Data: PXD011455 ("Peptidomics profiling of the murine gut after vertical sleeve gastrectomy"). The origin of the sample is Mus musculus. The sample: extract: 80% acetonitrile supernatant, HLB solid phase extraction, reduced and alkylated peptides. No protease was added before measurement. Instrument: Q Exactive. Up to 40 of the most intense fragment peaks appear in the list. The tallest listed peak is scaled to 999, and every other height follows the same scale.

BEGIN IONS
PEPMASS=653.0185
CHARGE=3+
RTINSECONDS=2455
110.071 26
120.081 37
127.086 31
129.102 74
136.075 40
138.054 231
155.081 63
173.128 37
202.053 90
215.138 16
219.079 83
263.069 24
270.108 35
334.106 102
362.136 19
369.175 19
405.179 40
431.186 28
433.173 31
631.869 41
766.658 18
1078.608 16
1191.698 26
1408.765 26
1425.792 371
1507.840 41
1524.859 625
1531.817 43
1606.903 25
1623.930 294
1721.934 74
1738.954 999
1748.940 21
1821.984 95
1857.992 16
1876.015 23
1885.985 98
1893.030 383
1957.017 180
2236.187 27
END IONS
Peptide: AM[Oxidation]DVVYALKRQGRTLYG
Posterior probability: 99%
Other candidates: n/a
Modified residues: oxidation on M2
Formula: C86H141N25O25S
Precursor error: +4.4 ppm
Intensity explained: 76%
Bond coverage: 8 of 16
Residues the ladder does not order: K9-G17
Peak assignments:
ion	m/z
imm(Y)	136.075
b2-CH4SO	155.081
int TL	215.138
b2	219.079
int M[Oxidation]D	263.069
b3-CH4SO	270.108
b3	334.106
int M[Oxidation]DV	362.136
b4-CH4SO	369.175
a4	405.179
b4	433.173
y11(2+)	631.869
y9	1078.608
y10	1191.698
y12-NH3	1408.765
y12	1425.792
y13-NH3	1507.840
y13	1524.859
y14-NH3	1606.903
y14	1623.930
y15-NH3	1721.934
y15	1738.954
y16-CH4SO	1821.984
y16	1885.985
parent	1957.017